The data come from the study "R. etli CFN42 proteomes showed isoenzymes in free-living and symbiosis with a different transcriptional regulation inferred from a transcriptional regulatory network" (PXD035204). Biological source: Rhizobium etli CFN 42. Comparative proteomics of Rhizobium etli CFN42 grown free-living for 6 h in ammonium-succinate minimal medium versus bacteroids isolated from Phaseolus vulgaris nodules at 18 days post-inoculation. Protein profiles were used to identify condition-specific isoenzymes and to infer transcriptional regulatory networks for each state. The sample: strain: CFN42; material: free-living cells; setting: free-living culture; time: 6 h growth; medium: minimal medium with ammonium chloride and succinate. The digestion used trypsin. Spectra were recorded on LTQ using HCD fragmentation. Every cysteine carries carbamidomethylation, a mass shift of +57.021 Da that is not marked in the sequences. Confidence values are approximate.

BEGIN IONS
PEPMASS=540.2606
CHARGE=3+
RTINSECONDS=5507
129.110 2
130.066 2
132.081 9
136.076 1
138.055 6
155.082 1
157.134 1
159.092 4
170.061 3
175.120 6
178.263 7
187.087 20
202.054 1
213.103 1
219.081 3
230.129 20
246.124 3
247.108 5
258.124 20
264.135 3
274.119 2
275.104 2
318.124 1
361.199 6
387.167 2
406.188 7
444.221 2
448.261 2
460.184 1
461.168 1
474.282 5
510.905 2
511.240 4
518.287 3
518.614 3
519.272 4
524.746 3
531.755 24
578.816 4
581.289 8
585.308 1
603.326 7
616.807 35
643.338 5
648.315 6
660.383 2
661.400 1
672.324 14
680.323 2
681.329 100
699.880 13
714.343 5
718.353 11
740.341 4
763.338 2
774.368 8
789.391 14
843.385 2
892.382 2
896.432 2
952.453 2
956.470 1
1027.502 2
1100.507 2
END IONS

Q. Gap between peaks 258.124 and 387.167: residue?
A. Taking the difference yields 129.043, in agreement with glutamate (E), residue mass 129.043.

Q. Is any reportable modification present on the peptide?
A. No, there is none to report.

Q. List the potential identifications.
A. {"AWEALREDEIACR": "99%"}

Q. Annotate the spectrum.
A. 175.120 y1, 406.188 y3, 519.272 y4, 648.315 y5, 763.338 y6, 892.382 y7, 524.746 y8++, 581.289 y9++, 616.807 y10++, 681.329 y11++, 774.368 y12++, 258.124 b2, 387.167 b3, 1100.507 b9, 318.124 y2-NH3, 672.324 y11-H2O++, 230.129 a2, 159.092 immonium W

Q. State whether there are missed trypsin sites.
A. 1 found, after R6.